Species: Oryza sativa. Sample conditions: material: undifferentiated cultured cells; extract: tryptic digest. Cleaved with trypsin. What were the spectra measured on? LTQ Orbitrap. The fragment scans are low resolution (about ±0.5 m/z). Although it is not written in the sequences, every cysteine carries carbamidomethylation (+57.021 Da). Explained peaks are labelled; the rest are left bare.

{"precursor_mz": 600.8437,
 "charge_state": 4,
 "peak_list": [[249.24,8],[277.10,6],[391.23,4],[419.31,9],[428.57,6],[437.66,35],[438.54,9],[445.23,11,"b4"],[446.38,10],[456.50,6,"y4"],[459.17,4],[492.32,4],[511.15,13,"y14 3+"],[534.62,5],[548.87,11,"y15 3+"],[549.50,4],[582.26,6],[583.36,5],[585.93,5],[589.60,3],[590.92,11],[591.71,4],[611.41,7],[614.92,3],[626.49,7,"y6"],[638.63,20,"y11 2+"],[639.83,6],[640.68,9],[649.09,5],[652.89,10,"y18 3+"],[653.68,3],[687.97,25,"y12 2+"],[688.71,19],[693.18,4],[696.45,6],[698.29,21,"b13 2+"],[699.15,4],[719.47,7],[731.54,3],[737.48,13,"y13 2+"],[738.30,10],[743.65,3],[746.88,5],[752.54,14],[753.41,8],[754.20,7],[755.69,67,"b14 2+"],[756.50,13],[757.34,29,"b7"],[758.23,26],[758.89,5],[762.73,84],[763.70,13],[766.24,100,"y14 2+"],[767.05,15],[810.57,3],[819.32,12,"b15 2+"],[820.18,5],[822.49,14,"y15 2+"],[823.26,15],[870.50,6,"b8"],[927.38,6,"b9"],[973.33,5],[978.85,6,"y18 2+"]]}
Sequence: KGQMPSQIGVVLRDQHGIPLVK
How sure: 99%
Also possible: none close
PTMs: none
Formula: C106H182N32O29S
Precursor mass error: -0.6 ppm
Backbone bonds with an ion: 11 of 21
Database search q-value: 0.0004
Residues the ladder does not order: K1-M4, P5-Q7, L12-R13, G17-I18, P19-K22